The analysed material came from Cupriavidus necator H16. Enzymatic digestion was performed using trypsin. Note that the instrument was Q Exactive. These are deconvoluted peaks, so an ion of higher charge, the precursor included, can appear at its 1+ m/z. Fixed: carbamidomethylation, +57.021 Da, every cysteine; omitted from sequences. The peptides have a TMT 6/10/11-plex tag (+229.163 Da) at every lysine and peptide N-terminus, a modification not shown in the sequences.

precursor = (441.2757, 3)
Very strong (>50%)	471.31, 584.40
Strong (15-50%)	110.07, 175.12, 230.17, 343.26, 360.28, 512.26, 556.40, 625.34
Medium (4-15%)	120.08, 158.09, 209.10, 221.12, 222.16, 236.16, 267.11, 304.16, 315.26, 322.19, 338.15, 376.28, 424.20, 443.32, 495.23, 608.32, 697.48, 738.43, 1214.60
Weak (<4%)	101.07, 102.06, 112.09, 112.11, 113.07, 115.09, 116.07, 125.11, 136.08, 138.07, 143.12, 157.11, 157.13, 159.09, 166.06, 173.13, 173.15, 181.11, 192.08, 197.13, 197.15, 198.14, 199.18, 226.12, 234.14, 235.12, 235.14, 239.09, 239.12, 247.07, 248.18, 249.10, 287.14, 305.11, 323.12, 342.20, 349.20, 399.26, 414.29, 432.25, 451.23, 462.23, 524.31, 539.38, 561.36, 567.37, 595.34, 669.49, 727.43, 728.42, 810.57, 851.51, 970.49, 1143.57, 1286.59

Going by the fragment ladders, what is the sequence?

The precursor appears at m/z 441.2757 with charge 3+; its neutral mass is 1320.805 Da.

y-ion series, C-terminus onward, starting at 19.018 (water plus a proton):
y1 175.12: +156.10 = R
y2 304.16: +129.04 = E
y4 512.26: +208.10 = a gap that fits A + H (order open)
y5 625.34: +113.08 = L/I
y6 738.43: +113.09 = L/I
y7 851.51: +113.08 = L/I
Going from the last y ion to the whole peptide (MH+): 470.30 = a gap that fits L/I + Q, after taking off the terminal +229.16 (order open)

b series (read from the N-terminus; start 1.007, a proton):
b1 343.26: +342.25 = L/I with the terminal +229.16
b2 471.31: +128.05 = Q
b3 584.40: +113.09 = L/I
b4 697.48: +113.08 = L/I
b5 810.57: +113.09 = L/I

Sequence with mass gaps: LQLLL{208.10}ER. Read L as L or I.

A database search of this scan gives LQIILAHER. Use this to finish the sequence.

The gap of 208.10 is AH, calculated 208.096.
Total: 1320.808 Da calculated, 1320.805 Da from the precursor.

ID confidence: 0.99
Fragment matches: 101.07 is imm Q, 102.06 is imm E, 110.07 is imm H, 112.09 is imm R-NH3, 157.11 is y1-H2O, 158.09 is y1-NH3, 175.12 is y1, 181.11 is internal-AH-CO, 209.10 is internal-AH, 221.12 is y3++, 230.17 is cleaved tag, 239.12 is internal-HE-CO, 249.10 is internal-HE-H2O, 267.11 is internal-HE, 287.14 is y2-NH3, 304.16 is y2, 315.26 is a1, 322.19 is internal-LAH, 338.15 is internal-AHE, 343.26 is b1, 424.20 is y3-NH3, 443.32 is a2, 451.23 is internal-LAHE, 471.31 is b2, 495.23 is y4-NH3, 512.26 is y4, 556.40 is a3, 567.37 is b3-NH3, 584.40 is b3, 608.32 is y5-NH3, 625.34 is y5, 669.49 is a4, 697.48 is b4, 738.43 is y6, 810.57 is b5, 851.51 is y7